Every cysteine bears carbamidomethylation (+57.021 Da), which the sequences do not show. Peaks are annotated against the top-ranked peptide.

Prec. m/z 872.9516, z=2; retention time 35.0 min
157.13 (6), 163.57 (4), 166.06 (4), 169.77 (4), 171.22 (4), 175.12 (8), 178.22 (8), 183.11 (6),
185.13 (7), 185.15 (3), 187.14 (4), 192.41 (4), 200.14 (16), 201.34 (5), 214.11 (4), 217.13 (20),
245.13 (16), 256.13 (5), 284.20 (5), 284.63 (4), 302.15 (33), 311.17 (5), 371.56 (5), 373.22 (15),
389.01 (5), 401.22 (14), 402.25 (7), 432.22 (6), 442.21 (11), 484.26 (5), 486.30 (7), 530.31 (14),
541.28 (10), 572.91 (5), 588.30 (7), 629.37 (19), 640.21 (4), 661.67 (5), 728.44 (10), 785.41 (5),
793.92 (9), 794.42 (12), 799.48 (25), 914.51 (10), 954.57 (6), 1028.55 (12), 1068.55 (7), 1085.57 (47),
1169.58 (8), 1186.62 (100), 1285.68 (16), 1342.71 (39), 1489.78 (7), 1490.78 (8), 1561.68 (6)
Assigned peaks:
  175.12 y(1)
  217.13 internal PF-CO
  245.13 internal PF
  256.13 b(3)
  302.15 internal PFG
  401.22 internal PFGV
  402.25 y(3)
  442.21 b(5)-H2O
  530.31 y(4)
  541.28 b(6)-H2O
  629.37 y(5)
  728.44 y(6)
  785.41 y(15)-NH3(2+)
  793.92 y(15)(2+)
  794.42 y(15)(2+)+i
  799.48 y(7)
  914.51 y(8)
  1028.55 y(9)
  1068.55 y(10)-NH3
  1085.57 y(10)
  1169.58 y(11)-NH3
  1186.62 y(11)
  1285.68 y(12)
  1342.71 y(13)
  1489.78 y(14)
  1490.78 y(14)+i
Candidate: SAPFGVTGNDAVVQNIR, secure, 99%
Theoretical neutral mass: 1743.8904 Da
Precursor error: -1.0 ppm
Share of listed intensity explained: 74%
Backbone bonds with an ion: 14 of 16
Observed mass: 1743.889 Da

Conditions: In terms of species, the sample is from Flavobacterium johnsoniae UW101. Conditions of this sample: strain: UW101; extract: SDS-PAGE gel bands, trypsin digest. Proteins were digested with trypsin. Instrument of acquisition: Orbitrap Fusion Lumos.